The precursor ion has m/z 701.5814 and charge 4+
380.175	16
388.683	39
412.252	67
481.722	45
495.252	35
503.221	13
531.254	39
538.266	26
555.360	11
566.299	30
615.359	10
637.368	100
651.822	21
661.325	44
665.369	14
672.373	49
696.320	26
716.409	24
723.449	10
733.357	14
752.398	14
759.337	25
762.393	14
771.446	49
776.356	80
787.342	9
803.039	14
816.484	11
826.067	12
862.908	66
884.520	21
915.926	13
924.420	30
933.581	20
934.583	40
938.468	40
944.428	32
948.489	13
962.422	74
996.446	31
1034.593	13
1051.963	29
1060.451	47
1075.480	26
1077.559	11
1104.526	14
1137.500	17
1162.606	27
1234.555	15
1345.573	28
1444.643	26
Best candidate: QAVVDAVESGHIGGYSGDVWDPQPAPK, carrying an aluminium ion in place of three protons (+23.958 Da) at an undetermined site
Estimated confidence: 0.40
Next best: another sequence or form, 0.60
Marked peaks:
388.683 y7++
412.252 y4
481.722 y8++
495.252 b5-H2O
531.254 y9++
538.266 b11-H2O++
566.299 b6-H2O
637.368 y6
651.822 b14-H2O++
665.369 b7-H2O
733.357 b15-H2O++
759.337 y7-NH3
776.356 y7
862.908 b18-H2O++
924.420 y17++
938.468 b10-H2O
944.428 y8-H2O
962.422 y8
996.446 y19++
1051.963 y20-H2O++
1137.500 y22-NH3++

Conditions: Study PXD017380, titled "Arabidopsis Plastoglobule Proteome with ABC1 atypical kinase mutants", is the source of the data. The sample derives from Arabidopsis thaliana. Conditions of this sample: strain: Col-0; time: 2.5 weeks growth; medium: soil, 16 hour photoperiod. Digestion enzyme: trypsin. Instrument | Q Exactive.